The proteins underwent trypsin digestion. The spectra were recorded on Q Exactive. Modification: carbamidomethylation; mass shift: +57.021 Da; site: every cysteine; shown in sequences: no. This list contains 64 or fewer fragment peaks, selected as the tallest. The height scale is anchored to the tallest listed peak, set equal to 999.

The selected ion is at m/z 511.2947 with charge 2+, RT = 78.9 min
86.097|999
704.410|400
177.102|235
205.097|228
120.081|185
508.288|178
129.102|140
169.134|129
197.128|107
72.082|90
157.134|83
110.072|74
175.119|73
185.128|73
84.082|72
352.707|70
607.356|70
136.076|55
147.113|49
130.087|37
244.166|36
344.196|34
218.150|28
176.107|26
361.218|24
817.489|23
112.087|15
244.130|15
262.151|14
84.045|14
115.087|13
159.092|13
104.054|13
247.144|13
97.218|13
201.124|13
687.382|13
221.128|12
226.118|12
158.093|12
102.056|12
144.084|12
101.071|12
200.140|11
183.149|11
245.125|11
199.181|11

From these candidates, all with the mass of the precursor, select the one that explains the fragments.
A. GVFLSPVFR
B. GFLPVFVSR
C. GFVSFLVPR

B, peptide GFLPVFVSR.

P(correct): 99%
Interpreted peaks: 72.082 is immonium V; 86.097 is immonium L/I; 112.087 is immonium R-NH3; 120.081 is immonium F; 158.093 is y1-NH3; 169.134 is internal-PV-CO; 175.119 is y1; 177.102 is a2; 197.128 is internal-PV; 205.097 is b2; 245.125 is y2-NH3; 247.144 is internal-VF; 262.151 is y2; 344.196 is y3-NH3; 352.707 is y6++; 361.218 is y3; 508.288 is y4; 607.356 is y5; 687.382 is y6-NH3; 704.410 is y6; 817.489 is y7